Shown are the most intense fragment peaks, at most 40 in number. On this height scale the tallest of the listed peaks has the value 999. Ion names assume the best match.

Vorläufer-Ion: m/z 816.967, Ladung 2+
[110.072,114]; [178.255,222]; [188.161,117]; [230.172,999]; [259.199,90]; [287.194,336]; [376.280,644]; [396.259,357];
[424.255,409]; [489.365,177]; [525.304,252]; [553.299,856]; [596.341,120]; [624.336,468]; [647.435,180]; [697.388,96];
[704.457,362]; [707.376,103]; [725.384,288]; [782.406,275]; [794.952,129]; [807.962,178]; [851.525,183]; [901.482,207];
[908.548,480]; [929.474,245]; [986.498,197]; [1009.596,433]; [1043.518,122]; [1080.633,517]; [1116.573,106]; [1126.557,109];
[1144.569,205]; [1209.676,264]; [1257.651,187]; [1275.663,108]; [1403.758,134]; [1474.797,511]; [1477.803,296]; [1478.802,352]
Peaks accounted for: 376.280 -> y1; 489.365 -> y2; 647.435 -> y4; 704.457 -> y5; 851.525 -> y6; 908.548 -> y7; 1009.596 -> y8; 1080.633 -> y9; 1209.676 -> y10; 287.194 -> b1; 424.255 -> b2; 553.299 -> b3; 624.336 -> b4; 725.384 -> b5; 782.406 -> b6; 929.474 -> b7; 986.498 -> b8; 1043.518 -> b9; 1144.569 -> b10; 1257.651 -> b11; 596.341 -> y10-18^2; 707.376 -> b5-18; 1126.557 -> b10-18; 259.199 -> a1; 396.259 -> a2; 525.304 -> a3; 697.388 -> a5; 901.482 -> a7; 1116.573 -> a10; 807.962 -> prec-18^2; 110.072 -> imm(H); 230.172 -> tag ion
Peptide candidates: {"[TMT6plex]-GHEATGFGGTLK[TMT6plex]": "confident, 99%"}
Mods: a TMT 6/10/11-plex tag on the N-terminus and a TMT 6/10/11-plex tag on K12; Monoisotopic mass: 1631.9037 Da; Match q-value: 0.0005; Protein: 4Fe-4S ferredoxin iron-sulfur binding domain protein (Dhaf_4103, B8FTM0); Residues: 156-167; Residues whose order the peaks leave open: none

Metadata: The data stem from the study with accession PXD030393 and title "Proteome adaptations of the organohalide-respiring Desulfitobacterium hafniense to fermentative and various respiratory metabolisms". Species: Desulfitobacterium hafniense DCB-2. Sample details: strain: DCB-2; material: cells; extract: OFF-Gel peptide fraction; fraction: 09. The peptides come from proteins digested with trypsin. MS instrument: Orbitrap Fusion Lumos | fragmentation: HCD.